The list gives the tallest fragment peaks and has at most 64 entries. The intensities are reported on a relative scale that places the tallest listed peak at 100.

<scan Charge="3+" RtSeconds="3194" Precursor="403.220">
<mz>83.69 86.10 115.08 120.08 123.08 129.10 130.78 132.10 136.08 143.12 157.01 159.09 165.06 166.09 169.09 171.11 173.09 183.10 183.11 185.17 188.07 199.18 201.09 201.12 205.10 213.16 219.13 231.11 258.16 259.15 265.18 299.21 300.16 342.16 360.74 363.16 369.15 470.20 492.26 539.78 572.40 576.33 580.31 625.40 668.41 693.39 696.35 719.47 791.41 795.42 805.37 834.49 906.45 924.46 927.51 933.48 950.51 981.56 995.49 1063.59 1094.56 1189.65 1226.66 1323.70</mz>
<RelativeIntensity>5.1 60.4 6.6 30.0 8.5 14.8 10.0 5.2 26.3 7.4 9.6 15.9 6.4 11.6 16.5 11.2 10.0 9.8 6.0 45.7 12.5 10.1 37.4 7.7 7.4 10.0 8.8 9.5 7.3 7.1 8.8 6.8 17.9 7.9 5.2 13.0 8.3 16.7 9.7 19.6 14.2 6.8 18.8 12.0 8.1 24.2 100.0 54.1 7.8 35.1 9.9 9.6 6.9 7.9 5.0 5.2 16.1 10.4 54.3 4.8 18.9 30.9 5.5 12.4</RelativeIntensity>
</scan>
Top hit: LVAEVPKEHW
How sure: 99%
Chemical formula: C57H86N14O15
Monoisotopic mass: 1206.6397 Da
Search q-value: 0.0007
Source protein: Diamine acetyltransferase 1 (SAT1, P21673)
Location: 55-64
Matched peaks: 205.10 -> y1; 342.16 -> y2; 696.35 -> y5; 795.42 -> y6; 924.46 -> y7; 995.49 -> y8; 1094.56 -> y9; 213.16 -> b2; 906.45 -> y7-H2O; 185.17 -> a2; 300.16 -> internal VAE; 492.26 -> internal PKEH; 86.10 -> immonium L/I; 159.09 -> immonium W

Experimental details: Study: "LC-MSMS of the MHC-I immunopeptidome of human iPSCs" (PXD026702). Organism: Homo sapiens. No protease was used to prepare these peptides. What were the spectra measured on? Q Exactive HF.